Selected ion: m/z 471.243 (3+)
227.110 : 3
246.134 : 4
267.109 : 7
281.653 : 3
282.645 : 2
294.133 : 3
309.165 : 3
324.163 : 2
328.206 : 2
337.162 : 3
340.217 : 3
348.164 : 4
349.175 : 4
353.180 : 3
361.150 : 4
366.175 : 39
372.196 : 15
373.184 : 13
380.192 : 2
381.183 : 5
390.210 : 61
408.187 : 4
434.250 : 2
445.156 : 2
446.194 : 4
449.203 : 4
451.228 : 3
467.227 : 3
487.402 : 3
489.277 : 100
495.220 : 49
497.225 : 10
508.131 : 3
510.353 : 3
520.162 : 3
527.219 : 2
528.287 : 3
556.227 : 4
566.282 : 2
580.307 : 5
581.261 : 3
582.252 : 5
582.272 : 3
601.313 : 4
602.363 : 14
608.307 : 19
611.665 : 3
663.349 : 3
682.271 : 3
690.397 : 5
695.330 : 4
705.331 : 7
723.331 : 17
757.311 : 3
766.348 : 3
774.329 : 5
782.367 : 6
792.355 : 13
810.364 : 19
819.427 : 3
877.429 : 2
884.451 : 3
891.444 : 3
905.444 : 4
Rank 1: DIHEIDSLVQSR
How sure: 99%
Modified residues: none
Calculated monoisotopic mass: 1410.7103 Da
Intensity explained: 72%
Bond coverage: 7 of 11
Protein: Uncharacterized J domain-containing protein C63.03 (SPCC63.03, Q9Y7T0)
Location: 107-118
Residues the ladder does not order: D1-H3, Q10-R12
Peak assignments:
227.110 : 3 <n/a>
246.134 : 4 <n/a>
267.109 : 7 <int(HE)>
281.653 : 3 <n/a>
282.645 : 2 <n/a>
294.133 : 3 <n/a>
309.165 : 3 <n/a>
324.163 : 2 <n/a>
328.206 : 2 <n/a>
337.162 : 3 <n/a>
340.217 : 3 <n/a>
348.164 : 4 <b3-H2O>
349.175 : 4 <n/a>
353.180 : 3 <n/a>
361.150 : 4 <n/a>
366.175 : 39 <b3>
372.196 : 15 <y3-H2O>
373.184 : 13 <y3-NH3>
380.192 : 2 <int(IHE)>
381.183 : 5 <n/a>
390.210 : 61 <y3>
408.187 : 4 <n/a>
434.250 : 2 <n/a>
445.156 : 2 <n/a>
446.194 : 4 <n/a>
449.203 : 4 <n/a>
451.228 : 3 <n/a>
467.227 : 3 <a4>
487.402 : 3 <n/a>
489.277 : 100 <y4>
495.220 : 49 <b4>
497.225 : 10 <n/a>
508.131 : 3 <n/a>
510.353 : 3 <n/a>
520.162 : 3 <n/a>
527.219 : 2 <n/a>
528.287 : 3 <n/a>
556.227 : 4 <n/a>
566.282 : 2 <n/a>
580.307 : 5 <a5>
581.261 : 3 <n/a>
582.252 : 5 <n/a>
582.272 : 3 <n/a>
601.313 : 4 <n/a>
602.363 : 14 <y5>
608.307 : 19 <b5>
611.665 : 3 <n/a>
663.349 : 3 <n/a>
682.271 : 3 <n/a>
690.397 : 5 <n/a>
695.330 : 4 <n/a>
705.331 : 7 <n/a>
723.331 : 17 <b6>
757.311 : 3 <n/a>
766.348 : 3 <n/a>
774.329 : 5 <n/a>
782.367 : 6 <a7>
792.355 : 13 <b7-H2O>
810.364 : 19 <b7>
819.427 : 3 <n/a>
877.429 : 2 <n/a>
884.451 : 3 <n/a>
891.444 : 3 <n/a>
905.444 : 4 <b8-H2O>

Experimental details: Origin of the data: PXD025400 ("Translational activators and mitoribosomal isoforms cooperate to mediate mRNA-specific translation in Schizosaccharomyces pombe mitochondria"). Sampled organism(s): Schizosaccharomyces pombe 927. Anti-cMyc immunoprecipitation from mitochondria (Mg2+), short SDS-PAGE migration, Coomassie staining, in-gel trypsin digestion; nanoElute C18 Aurora column 100 min gradient, timsTOF Pro PASEF DDA, m/z 100-1700. The sample: material: mitochondria; extract: anti-cMyc immunoprecipitate. Digestion enzyme: trypsin. MS/MS acquired on timsTOF Pro.